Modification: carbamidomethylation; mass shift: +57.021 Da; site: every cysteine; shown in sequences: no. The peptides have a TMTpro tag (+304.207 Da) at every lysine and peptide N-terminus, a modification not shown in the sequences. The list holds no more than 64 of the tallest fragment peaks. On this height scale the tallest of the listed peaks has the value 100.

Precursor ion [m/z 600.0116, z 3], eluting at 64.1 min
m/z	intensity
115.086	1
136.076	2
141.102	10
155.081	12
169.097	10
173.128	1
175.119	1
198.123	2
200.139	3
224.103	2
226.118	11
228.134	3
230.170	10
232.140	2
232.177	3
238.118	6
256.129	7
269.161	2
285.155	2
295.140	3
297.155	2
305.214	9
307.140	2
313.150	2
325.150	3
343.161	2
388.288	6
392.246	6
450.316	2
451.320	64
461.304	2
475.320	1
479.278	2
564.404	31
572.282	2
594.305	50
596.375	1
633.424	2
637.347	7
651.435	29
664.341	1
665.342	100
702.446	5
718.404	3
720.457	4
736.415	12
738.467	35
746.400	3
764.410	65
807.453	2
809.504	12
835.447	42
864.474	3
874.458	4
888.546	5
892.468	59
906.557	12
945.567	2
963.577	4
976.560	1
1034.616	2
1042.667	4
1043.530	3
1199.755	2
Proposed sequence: SSDAVAGPASSLK - 99%
Modifications: only the fixed ones; Elemental formula: C65[13C]14H134N16[15N]4O26; Monoisotopic mass: 1797.0129 Da; Precursor mass error: +0.0 ppm; Share of listed intensity explained: 90%; Bond coverage: 12 of 12; Order not shown by the fragments: none
Peak labels: [(451.32, "y1"), (564.40, "y2"), (651.44, "y3"), (738.47, "y4"), (809.50, "y5"), (906.56, "y6"), (963.58, "y7"), (1034.62, "y8"), (392.25, "b1"), (479.28, "b2"), (594.31, "b3"), (665.34, "b4"), (764.41, "b5"), (835.45, "b6"), (892.47, "b7"), (633.42, "y3-H2O"), (720.46, "y4-H2O"), (888.55, "y6-H2O"), (945.57, "y7-H2O"), (746.40, "b5-H2O"), (874.46, "b7-H2O"), (637.35, "a4"), (736.42, "a5"), (807.45, "a6"), (864.47, "a7"), (141.10, "int(PA-CO)"), (155.08, "int(GP)"), (169.10, "int(PA)"), (226.12, "int(AGP)"), (228.13, "int(VAG)"), (238.12, "int(PAS-H2O)"), (256.13, "int(PAS)"), (297.16, "int(AGPA)"), (313.15, "int(GPAS)"), (343.16, "int(PASS)"), (305.21, "tag ion")]

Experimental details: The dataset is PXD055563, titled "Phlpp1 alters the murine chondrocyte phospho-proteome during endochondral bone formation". The analysed material came from Mus musculus. Protease used: trypsin. Acquired on Orbitrap Fusion Lumos.